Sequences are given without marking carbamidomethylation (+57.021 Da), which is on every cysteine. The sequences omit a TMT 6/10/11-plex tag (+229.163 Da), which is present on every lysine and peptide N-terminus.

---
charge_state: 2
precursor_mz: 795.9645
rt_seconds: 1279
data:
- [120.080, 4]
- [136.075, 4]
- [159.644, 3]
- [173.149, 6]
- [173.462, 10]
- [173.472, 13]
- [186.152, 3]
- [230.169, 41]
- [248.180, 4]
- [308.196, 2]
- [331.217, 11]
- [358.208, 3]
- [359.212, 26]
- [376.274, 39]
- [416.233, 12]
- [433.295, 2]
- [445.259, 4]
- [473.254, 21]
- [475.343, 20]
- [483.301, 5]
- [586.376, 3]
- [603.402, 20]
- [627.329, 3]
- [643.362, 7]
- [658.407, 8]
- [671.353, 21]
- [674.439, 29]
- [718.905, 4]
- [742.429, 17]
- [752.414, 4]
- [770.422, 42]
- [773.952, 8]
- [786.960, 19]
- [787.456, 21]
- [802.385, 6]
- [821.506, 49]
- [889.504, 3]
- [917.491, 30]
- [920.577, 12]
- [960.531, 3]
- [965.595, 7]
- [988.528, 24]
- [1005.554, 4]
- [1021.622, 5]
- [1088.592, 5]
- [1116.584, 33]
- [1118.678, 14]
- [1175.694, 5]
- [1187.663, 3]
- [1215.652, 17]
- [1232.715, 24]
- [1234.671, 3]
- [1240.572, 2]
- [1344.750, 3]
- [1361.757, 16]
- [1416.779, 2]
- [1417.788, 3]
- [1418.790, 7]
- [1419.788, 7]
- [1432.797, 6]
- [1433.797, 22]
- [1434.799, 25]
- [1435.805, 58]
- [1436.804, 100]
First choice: EGGPTVFAQVK
Confidence: 99%
Monoisotopic mass: 1589.9183 Da; Error: -2.4 ppm; Intensity explained: 62%; Cleavages seen: 10 of 10; Organism: Chaetomium thermophilum; Precursor neutral mass: 1589.914 Da; Residues whose order the peaks leave open: none
Explained peaks: {"120.08": "imm F", "230.17": "tag ion", "331.22": "a1", "359.21": "b1", "376.27": "y1", "416.23": "b2", "445.26": "a3", "473.25": "b3", "475.34": "y2", "586.38": "y3-NH3", "603.40": "y3", "643.36": "a5", "671.35": "b5", "674.44": "y4", "742.43": "a6", "752.41": "b6-H2O", "770.42": "b6", "786.96": "prec-H2O^2", "787.46": "prec-NH3^2", "821.51": "y5", "917.49": "b7", "920.58": "y6", "960.53": "a8", "988.53": "b8", "1021.62": "y7", "1088.59": "a9", "1116.58": "b9", "1118.68": "y8", "1175.69": "y9", "1187.66": "a10", "1215.65": "b10", "1232.72": "y10"}

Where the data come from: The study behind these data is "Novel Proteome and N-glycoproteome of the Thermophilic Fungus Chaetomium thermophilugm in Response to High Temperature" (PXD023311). Sample origin: Thermochaetoides thermophila. The sample was digested using trypsin. Spectra were acquired by HCD fragmentation; the instrument was Q Exactive Plus.